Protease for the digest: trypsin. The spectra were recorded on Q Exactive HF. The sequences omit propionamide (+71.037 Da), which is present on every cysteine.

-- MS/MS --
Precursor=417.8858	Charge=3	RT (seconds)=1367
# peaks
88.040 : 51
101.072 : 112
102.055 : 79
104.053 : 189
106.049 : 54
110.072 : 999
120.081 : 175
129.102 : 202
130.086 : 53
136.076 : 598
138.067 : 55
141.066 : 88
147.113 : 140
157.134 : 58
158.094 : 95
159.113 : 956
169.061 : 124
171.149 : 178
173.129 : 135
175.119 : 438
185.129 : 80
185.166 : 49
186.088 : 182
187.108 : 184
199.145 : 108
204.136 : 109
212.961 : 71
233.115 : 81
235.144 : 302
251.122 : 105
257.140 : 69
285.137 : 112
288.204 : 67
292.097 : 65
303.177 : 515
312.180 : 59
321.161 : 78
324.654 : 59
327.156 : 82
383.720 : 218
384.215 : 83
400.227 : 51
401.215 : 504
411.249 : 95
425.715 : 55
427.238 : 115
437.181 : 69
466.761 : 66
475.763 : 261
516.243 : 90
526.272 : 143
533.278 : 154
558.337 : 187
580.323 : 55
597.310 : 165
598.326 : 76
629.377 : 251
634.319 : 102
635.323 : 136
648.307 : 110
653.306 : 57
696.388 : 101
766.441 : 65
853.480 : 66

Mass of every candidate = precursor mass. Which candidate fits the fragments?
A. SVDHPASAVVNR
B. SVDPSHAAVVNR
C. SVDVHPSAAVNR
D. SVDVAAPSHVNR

The answer is B, SVDPSHAAVVNR.

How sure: secure, 99%
Assigned peaks:
m/z 88.040: imm. D
m/z 110.072: imm. H
m/z 158.094: y1-NH3+
m/z 159.113: a2+
m/z 175.119: y1+
m/z 187.108: b2+
m/z 383.720: y7++
m/z 427.238: y8++
m/z 437.181: internal-DPSH
m/z 466.761: y9-H2O++
m/z 475.763: y9++
m/z 533.278: y10++
m/z 558.337: y5+
m/z 629.377: y6+
m/z 766.441: y7+
m/z 853.480: y8+